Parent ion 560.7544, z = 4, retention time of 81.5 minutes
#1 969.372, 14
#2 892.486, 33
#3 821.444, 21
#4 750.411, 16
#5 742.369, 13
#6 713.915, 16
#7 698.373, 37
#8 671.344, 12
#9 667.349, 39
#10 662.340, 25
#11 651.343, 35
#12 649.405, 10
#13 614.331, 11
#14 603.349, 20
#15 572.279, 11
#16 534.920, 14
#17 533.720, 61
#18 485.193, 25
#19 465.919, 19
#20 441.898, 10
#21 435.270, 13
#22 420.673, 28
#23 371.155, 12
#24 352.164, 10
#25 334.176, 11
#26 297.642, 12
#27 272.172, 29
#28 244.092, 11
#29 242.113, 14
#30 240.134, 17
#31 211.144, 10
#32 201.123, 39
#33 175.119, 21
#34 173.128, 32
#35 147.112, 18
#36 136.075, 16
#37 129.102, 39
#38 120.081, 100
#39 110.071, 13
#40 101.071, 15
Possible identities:
* RGHNEMDEPMFTQPLM[Oxidation]YK	0.90
Elemental formula: C96H146N26O30S3; Explained intensity: 46%; Cleavages seen: 6 of 17; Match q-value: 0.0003; Precursor neutral mass: 2238.988 Da
Fragment assignments: 147.112 is y1 | 667.349 is y5 | 334.176 is y5^2 | 297.642 is b5^2 | 420.673 is b7^2 | 969.372 is b8 | 485.193 is b8^2 | 533.720 is b9^2 | 129.102 is y1-H2O | 603.349 is y5-CH4SO | 101.071 is imm(Q) | 110.071 is imm(H) | 120.081 is imm(F) | 136.075 is imm(Y)
Another precursor seems to contribute: EVAGDTIIFR, charge 2, m/z 560.80; its peaks: 175.119 is y1 | 435.270 is y3 | 649.405 is y5 | 821.444 is y7 | 892.486 is y8

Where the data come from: The study's record names Mus musculus and Rattus norvegicus. Conditions of this sample: material: brain membrane fraction; treatment: none (input membranes); method: Q Exactive HF-X, HCD top25. Digestion was done with trypsin. The data were collected using HCD fragmentation.